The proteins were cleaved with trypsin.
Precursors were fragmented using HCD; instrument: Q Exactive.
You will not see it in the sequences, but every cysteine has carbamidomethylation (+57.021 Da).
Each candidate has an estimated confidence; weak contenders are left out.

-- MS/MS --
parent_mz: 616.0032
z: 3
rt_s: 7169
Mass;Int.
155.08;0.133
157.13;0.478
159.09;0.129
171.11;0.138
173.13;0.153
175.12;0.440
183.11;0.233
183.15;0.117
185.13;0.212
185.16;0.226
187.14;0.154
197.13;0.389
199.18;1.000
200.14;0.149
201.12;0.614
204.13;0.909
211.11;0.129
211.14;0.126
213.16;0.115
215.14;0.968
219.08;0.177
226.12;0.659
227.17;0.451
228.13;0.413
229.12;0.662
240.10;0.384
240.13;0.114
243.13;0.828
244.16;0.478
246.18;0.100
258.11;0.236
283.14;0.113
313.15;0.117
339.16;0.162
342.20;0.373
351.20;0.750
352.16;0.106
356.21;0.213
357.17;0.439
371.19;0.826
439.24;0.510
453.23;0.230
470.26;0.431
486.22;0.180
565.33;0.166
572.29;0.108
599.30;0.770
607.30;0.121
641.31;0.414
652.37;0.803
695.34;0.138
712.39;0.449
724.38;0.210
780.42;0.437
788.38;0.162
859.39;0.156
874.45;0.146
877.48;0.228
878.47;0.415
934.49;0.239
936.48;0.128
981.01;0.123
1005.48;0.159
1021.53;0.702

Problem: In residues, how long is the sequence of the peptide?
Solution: The peptide is 17 residues long.

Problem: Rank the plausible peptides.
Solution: LEQVEILSGPQSTLFGK, probability 0.99

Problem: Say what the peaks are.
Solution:
- 155.08: internal GP
- 173.13: internal LS-CO
- 183.11: internal LS-H2O
- 199.18: internal IL-CO
- 200.14: internal QV-CO
- 201.12: internal LS
- 204.13: y2
- 211.11: internal VE-H2O
- 215.14: a2
- 226.12: internal PQ
- 227.17: internal IL
- 228.13: internal QV
- 229.12: internal VE
- 240.10: internal EQ-H2O
- 243.13: b2
- 258.11: internal EQ
- 283.14: internal GPQ
- 313.15: internal PQS
- 339.16: internal EQV-H2O
- 342.20: internal VEI
- 351.20: y3
- 356.21: internal EIL
- 357.17: internal EQV
- 371.19: b3
- 439.24: y8++
- 453.23: b4-NH3
- 470.26: b4
- 486.22: internal EQVE
- 565.33: y5
- 599.30: b5
- 652.37: y6
- 712.39: b6
- 780.42: y7
- 877.48: y8
- 934.49: y9
- 1021.53: y10